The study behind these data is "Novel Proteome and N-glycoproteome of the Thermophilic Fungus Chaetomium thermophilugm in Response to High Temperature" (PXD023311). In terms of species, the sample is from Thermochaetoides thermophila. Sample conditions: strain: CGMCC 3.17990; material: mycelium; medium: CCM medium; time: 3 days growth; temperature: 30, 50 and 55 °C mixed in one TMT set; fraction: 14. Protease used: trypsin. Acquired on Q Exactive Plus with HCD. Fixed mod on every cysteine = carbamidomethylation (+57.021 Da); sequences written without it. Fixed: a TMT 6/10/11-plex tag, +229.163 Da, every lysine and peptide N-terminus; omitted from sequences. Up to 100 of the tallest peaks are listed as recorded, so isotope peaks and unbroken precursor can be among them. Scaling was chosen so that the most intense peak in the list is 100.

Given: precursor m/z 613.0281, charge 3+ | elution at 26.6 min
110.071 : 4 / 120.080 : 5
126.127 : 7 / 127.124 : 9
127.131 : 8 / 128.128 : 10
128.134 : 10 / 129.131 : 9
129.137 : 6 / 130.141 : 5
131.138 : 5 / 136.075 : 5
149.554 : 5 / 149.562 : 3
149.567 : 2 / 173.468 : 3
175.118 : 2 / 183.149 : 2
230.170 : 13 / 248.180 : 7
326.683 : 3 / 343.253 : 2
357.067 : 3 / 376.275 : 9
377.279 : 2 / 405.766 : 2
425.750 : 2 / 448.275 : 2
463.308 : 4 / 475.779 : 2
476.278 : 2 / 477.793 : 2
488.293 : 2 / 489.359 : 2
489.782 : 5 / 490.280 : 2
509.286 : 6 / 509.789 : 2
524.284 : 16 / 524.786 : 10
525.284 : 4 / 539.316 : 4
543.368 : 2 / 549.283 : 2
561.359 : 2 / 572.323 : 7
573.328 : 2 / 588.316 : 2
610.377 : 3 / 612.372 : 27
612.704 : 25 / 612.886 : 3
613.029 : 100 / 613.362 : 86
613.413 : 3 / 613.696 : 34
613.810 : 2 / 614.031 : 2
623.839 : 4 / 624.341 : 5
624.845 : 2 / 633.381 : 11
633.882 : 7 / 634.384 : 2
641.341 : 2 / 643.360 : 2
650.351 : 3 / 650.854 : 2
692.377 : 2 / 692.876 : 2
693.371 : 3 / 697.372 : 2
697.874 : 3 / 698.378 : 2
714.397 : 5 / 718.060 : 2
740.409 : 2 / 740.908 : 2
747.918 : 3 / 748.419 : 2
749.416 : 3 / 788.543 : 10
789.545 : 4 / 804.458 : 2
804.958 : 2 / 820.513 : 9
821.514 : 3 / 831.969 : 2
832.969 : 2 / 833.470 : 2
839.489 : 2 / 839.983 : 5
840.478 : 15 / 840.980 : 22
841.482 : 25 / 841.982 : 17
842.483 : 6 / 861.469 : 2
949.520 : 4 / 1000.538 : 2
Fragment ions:
  376.28 y1
  463.31 y2
  610.38 y3
  820.51 y5
  633.38 y9^2
  747.92 y11^2
  343.25 b1
  572.32 b3
  643.36 b4
  714.40 b5
  861.47 b6
  509.29 b7^2
  697.37 b5-17
  1000.54 b7-17
  833.47 a6
  613.03 prec^3
  120.08 imm F
  230.17 tag ion
  126.13 reporter ion
  127.12 reporter ion
  127.13 reporter ion
  128.13 reporter ion
  128.13 reporter ion
  129.13 reporter ion
  129.14 reporter ion
  130.14 reporter ion
  131.14 reporter ion
  377.28 y1 isotope
  509.79 b7^2 isotope
  573.33 b3 isotope
  613.36 prec^3 isotope
  613.70 prec^3 2nd isotope
  614.03 prec^3 3rd isotope
  633.88 y9^2 isotope
  634.38 y9^2 2nd isotope
  698.38 b5-17 isotope
  748.42 y11^2 isotope
  821.51 y5 isotope
Interpretation: LNDAAFRPIFSK
Estimated confidence: 99%
Could also be: none in contention
Formula: C80[13C]8H139N19[15N]2O21
Calculated monoisotopic mass: 1836.0663 Da
Intensity explained: 56%
Cleavages seen: 9 of 11
Neutral mass: 1836.062 Da
Order taken from the database: N2-D3, P8-I9